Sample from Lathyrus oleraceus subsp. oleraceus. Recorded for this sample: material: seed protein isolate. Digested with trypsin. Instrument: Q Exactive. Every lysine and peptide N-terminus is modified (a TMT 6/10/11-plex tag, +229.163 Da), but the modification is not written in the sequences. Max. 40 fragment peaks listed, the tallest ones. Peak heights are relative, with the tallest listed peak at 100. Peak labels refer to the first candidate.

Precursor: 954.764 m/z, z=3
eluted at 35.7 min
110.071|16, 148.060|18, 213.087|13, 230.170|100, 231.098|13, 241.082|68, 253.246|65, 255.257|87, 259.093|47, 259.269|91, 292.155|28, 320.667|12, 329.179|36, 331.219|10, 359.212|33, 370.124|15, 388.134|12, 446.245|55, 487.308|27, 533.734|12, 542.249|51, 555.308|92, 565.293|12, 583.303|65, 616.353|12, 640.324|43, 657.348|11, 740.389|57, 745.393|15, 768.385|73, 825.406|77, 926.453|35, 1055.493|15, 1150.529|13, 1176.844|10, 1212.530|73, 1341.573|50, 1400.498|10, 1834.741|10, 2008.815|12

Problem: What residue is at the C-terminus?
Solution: Residue: glutamate (E).

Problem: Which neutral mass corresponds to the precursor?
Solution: It comes to 2861.270 Da, via (m/z − 1.00728) × 3.

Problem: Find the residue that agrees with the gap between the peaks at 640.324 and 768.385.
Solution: The difference is 128.061, which corresponds to glutamine (Q), residue mass 128.059.

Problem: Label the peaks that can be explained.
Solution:
y(1)+: 148.06
y(7)+: 1150.53
b(1)+: 359.21
b(2)+: 446.25
b(3)+: 583.30
b(3)++: 292.16
b(4)+: 640.32
b(4)++: 320.67
b(5)+: 768.39
b(6)+: 825.41
b(8)++: 542.25
b(9)+: 1212.53
b(10)+: 1341.57
y(2)-H2O+: 259.09
y(3)-H2O+: 388.13
b(3)-H2O+: 565.29
b(8)-NH3++: 533.73
a(1)+: 331.22
a(3)+: 555.31
a(5)+: 740.39
internal-EK: 487.31
internal-EKE: 616.35
internal-EKEE: 745.39
Imm-H: 110.07
whole tag: 230.17

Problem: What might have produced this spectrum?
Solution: ESHGQGEEEEELEKEEEEEE
Conf.: 99%
Not ruled out: none close

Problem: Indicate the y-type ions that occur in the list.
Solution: y1 and y7.

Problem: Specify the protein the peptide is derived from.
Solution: Legumin B (LEGB, P14594, Pisum sativum), residues 130 to 149 (other genes whose proteins hold it: 2).

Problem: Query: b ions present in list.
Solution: b1, b2, b3, b4, b5, b6, b8, b9 and b10.